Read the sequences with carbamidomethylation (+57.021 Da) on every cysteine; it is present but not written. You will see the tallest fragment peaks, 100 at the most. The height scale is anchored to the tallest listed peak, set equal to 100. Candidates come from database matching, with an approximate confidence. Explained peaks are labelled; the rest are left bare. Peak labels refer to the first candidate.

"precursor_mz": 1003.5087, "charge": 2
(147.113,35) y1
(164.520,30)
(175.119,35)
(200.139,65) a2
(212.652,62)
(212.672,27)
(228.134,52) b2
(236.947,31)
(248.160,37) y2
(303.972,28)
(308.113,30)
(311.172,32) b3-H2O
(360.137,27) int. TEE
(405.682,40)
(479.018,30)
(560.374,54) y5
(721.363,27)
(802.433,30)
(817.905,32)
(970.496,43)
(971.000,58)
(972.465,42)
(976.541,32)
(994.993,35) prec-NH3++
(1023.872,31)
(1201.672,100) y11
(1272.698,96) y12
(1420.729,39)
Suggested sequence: NLTEEM[+15.9949]AGLDENIAKLTK 0.90
Mods: oxidation on M6 | Molecular formula: C84H144N22O32S | Calculated mass: 2005.0038 Da | Mass error: -0.5 ppm | Explained intensity: 45% | Cleavages seen: 6 of 17 | Measured neutral mass: 2005.003 Da | Residues whose order the peaks leave open: N1-L2, T3-M6, G8-I13, A14-L16

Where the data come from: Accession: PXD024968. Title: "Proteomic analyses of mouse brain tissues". Sample origin: Mus musculus. The study examines brain proteome changes in a creatine transporter (Slc6a8) knockout mouse model of creatine transporter deficiency and the effect of intranasal dodecyl creatine ester treatment. Label-free proteomics was done on cortex, hippocampus, cerebellum, brain stem and muscle from wild-type, vehicle-treated knockout and treated knockout mice (8 per group). This run set holds vehicle-treated knockout and wild-type mice. The digesting enzyme was trypsin. Acquired on Q Exactive HF with HCD.